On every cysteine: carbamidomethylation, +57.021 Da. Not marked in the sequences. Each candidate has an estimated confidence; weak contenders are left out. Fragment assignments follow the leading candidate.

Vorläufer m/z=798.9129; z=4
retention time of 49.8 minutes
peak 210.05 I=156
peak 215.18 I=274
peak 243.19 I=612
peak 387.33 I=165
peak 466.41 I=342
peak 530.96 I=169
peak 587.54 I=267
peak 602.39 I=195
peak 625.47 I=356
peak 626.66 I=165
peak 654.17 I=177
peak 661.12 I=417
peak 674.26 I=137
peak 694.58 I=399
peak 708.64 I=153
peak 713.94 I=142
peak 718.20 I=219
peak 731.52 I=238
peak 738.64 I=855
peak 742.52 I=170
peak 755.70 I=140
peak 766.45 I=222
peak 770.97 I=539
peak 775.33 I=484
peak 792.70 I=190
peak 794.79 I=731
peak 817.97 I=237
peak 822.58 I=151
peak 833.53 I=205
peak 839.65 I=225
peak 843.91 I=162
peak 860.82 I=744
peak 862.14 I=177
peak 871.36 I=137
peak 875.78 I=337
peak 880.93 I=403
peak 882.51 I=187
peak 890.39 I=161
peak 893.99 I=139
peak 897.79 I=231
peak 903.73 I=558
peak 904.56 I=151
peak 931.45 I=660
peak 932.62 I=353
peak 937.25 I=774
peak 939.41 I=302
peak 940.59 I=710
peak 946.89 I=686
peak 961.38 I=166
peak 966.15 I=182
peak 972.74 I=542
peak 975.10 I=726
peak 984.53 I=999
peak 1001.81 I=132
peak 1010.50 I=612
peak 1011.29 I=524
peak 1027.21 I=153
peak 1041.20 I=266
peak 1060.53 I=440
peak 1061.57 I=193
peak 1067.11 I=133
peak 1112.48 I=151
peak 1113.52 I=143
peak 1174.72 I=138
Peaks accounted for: 387.33 (y3); 602.39 (y5); 731.52 (y6); 931.45 (y8); 466.41 (y8++); 1060.53 (y9); 530.96 (y9++); 880.93 (y16++); 937.25 (y17++); 972.74 (y18++); 1041.20 (y19++); 694.58 (y19+++); 817.97 (y22+++); 903.73 (y24+++); 946.89 (y25+++); 243.19 (b2); 742.52 (b6); 871.36 (b7); 984.53 (b8); 1112.48 (b9); 661.12 (b11++); 839.65 (b14++); 939.41 (b16++); 975.10 (b17++); 1010.50 (b18++); 674.26 (b18+++); 1067.11 (b19++); 966.15 (b17-H2O++); 215.18 (a2); 587.54 (y10++ or y16+++); 625.47 (b10++ or y17+++); 860.82 (y23+++ or y7); 794.79 (p-H2O++++); 932.62 (y8 M+1); 1061.57 (y9 M+1)
Call: LEIEKEELQHALDEAEAALEAEESKVLR
Probability: 99%
Close rivals: none found
Mods: none
Chemical formula: C137H226N36O51
Calculated mass: 3191.6198 Da
Precursor mass error: +0.9 ppm
Matched intensity: 65%
Cleavages seen: 19 of 27
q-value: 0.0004
Taxon: Caenorhabditis elegans

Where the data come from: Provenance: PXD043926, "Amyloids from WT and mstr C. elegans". In terms of species, the sample is from Caenorhabditis elegans. Conditions of this sample: strain: N2; genotype: wild type; material: whole worms; time: young adult; extract: amyloid enrichment (water-recovered, NaCl-precipitated insoluble fraction). The peptides result from digestion with trypsin. For these measurements the instrument was Orbitrap Fusion Lumos and fragmentation was done by HCD. Low-resolution MS/MS; allow 0.5 m/z on fragment masses.